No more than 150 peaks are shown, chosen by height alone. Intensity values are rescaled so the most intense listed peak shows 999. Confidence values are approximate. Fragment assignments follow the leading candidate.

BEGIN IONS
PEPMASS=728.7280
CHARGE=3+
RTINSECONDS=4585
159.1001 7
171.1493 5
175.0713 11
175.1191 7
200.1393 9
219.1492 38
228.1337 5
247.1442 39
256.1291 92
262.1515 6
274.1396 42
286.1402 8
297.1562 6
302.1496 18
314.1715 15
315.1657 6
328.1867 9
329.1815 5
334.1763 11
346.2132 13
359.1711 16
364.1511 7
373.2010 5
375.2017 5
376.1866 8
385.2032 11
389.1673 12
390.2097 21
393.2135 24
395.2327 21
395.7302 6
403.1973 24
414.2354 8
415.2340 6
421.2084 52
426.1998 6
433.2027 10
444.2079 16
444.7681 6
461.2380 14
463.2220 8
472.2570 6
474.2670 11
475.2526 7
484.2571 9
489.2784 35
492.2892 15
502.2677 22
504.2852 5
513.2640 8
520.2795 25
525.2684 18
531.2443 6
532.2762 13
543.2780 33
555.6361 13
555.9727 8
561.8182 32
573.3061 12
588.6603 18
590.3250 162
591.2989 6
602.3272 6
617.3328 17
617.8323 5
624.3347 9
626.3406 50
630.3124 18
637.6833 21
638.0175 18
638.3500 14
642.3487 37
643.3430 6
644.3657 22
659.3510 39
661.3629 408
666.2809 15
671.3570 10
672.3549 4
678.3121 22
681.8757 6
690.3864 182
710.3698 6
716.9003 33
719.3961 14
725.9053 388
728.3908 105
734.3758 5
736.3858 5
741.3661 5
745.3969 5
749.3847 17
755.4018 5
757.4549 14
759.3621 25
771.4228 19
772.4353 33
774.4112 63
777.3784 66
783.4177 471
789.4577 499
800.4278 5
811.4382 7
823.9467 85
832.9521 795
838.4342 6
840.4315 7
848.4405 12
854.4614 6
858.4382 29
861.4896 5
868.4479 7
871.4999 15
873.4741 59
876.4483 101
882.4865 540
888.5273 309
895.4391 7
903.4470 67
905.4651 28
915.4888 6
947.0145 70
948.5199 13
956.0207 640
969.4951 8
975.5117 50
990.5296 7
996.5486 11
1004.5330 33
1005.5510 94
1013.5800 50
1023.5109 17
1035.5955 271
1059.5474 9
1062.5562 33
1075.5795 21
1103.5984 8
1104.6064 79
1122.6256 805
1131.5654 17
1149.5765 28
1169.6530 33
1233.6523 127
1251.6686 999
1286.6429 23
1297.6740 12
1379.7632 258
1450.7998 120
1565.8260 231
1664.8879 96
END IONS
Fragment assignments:
175.1191: y1 +R
262.1515: y2 +S
390.2097: y3 +Q
489.2784: y4 +V
590.3250: y5 +T
661.3629: y6 +A
789.4577: y7 +K
395.2327: y7(2+)
888.5273: y8 +V
444.7681: y8(2+)
1035.5955: y9 +F
1122.6256: y10 +S
561.8182: y10(2+)
1251.6686: y11 +E
626.3406: y11(2+)
1379.7632: y12 +K
690.3864: y12(2+)
1450.7998: y13 +A
725.9053: y13(2+)
1565.8260: y14 +D
783.4177: y14(2+)
1664.8879: y15 +V
832.9521: y15(2+)
882.4865: y16(2+) +V
956.0207: y17(2+) +F
637.6833: y17(3+)
1005.5510: y18(2+) +V
175.0713: b2 +SS
274.1396: b3 +V
421.2084: b4 +F
520.2795: b5 +V
734.3758: b7 +VD
1062.5562: b10 +AKE
1149.5765: b11 +S
772.4353: y7-NH3
871.4999: y8-NH3
1104.6064: y10-H2O
1233.6523: y11-H2O
617.3328: y11-H2O(2+)
681.8757: y12-NH3(2+)
716.9003: y13-H2O(2+)
774.4112: y14-H2O(2+)
823.9467: y15-H2O(2+)
873.4741: y16-H2O(2+)
947.0145: y17-H2O(2+)
996.5486: y18-H2O(2+)
256.1291: b3-H2O
403.1973: b4-H2O
502.2677: b5-H2O
915.4888: b9-H2O
1131.5654: b11-H2O
393.2135: a4
200.1393: internal AK
219.1492: internal VF-CO
228.1337: internal VQ
247.1442: internal VF
286.1402: internal VDA
314.1715: internal VVD
315.1657: internal DAK
329.1815: internal AKE
334.1763: internal SVF
346.2132: internal VFV
364.1511: internal ESF
414.2354: internal VDAK
444.2079: internal DAKE
461.2380: internal FVVD
463.2220: internal ESFV
617.8323: y11-H2O(2+) iso1
638.0175: y17(3+) iso1
638.3500: y17(3+) iso2
Ranking:
* SSVFVVDAKESFVKATVQSR 0.99
Mods: none
Molecular formula: C97H158N26O31
Monoisotopic mass: 2183.1586 Da
Mass error: +1.6 ppm
Bond coverage: 18 of 19
Taxon: Mus musculus
Observed mass: 2183.162 Da
Order taken from the database: none

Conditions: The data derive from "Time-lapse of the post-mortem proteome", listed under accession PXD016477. Organism of origin: Mus musculus. The sample: strain: CBB6F1; material: mandible (dentary); genotype: wild type; treatment: post-mortem at 21 °C; time: 24 h post-mortem. The protein sample was treated with trypsin for digestion. The data come from Q Exactive.